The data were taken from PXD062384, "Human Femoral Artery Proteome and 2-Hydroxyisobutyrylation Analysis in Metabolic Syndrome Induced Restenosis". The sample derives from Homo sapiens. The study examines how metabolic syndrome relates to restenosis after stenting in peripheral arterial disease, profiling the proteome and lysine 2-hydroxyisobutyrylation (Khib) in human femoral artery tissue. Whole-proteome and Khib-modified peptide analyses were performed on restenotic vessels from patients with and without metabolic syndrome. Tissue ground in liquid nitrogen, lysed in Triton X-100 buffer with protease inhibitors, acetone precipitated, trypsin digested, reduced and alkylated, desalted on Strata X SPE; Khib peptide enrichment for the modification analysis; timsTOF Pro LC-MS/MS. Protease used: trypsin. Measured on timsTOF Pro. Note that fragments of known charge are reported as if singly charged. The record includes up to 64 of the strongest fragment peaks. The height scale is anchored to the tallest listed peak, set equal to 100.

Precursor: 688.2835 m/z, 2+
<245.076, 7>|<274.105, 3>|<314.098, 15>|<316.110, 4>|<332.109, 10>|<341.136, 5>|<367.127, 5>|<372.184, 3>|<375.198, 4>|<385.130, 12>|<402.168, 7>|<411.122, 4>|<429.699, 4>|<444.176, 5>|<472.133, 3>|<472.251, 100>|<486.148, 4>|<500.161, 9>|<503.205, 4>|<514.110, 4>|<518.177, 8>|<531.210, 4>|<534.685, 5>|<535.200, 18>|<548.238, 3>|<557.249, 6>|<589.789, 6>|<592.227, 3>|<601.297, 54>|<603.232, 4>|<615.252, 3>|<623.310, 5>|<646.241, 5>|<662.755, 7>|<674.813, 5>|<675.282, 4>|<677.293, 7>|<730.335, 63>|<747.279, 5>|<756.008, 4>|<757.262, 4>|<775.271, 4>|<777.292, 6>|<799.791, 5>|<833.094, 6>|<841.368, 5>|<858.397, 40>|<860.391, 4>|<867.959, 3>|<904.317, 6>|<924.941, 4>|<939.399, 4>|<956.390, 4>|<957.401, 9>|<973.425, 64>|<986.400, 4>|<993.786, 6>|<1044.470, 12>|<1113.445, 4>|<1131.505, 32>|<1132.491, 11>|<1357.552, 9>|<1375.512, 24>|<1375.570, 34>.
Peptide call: DESAN[Deamidated]QEEPEAR
Reliability: 99%
Modifications: deamidation on N5
Chemical formula: C53H82N16O27
Monoisotopic mass: 1374.5535 Da
Bond coverage: 8 of 11
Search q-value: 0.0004
Protein: Vasodilator-stimulated phosphoprotein (VASP, P50552)
Protein positions: 287-298
Species: Homo sapiens
Peak annotations:
375.198	y3+
472.251	y4+
601.297	y5+
730.335	y6+
858.397	y7+
429.699	y7++
973.425	y8+
1044.470	y9+
1131.505	y10+
245.076	b2+
332.109	b3+
518.177	b5+
646.241	b6+
775.271	b7+
904.317	b8+
841.368	y7-NH3+
956.390	y8-NH3+
557.249	y10-H2O++
314.098	b3-H2O+
385.130	b4-H2O+
500.161	b5-H2O+
757.262	b7-H2O+
747.279	a7+
1375.570	precursor+
274.105	internal SAN[Deamidated]
444.176	internal AN[Deamidated]QE